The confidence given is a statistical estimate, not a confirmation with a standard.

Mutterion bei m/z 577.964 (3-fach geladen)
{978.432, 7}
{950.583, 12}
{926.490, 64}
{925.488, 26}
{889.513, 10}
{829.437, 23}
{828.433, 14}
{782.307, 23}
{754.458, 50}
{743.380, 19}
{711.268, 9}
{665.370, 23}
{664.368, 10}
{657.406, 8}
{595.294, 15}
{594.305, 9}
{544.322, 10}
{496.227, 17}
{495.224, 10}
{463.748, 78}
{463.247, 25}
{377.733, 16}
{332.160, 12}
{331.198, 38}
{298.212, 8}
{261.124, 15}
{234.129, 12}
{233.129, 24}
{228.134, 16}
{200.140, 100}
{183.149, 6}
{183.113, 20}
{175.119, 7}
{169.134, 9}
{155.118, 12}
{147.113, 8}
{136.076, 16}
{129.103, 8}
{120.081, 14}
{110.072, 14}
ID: MHPGGC[+57.0215]AAPVPLIQQR
Reliability: 0.90
Close rivals: none
Modifications: carbamidomethylation on C6
Formula: C74H122N24O20S2
Explained intensity: 19%
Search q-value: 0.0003
Source protein: RNA-binding protein 48 (RBM48, Q5F3S8)
Measured neutral mass: 1730.870 Da
Stretches of unproven order: M1-A7, P9-V10, I13-Q15
Marked peaks: 110.072 Imm-H, 175.119 y1, 377.733 y6^2+, 544.322 y4, 657.406 y5, 711.268 b7, 754.458 y6, 782.307 b8, 950.583 y8, 978.432 b10

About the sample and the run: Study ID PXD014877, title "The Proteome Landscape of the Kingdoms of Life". Recorded for this sample: organism: Gallus gallus; fraction: high-pH fraction 7. Protease used: trypsin. Acquisition: HCD on Q Exactive.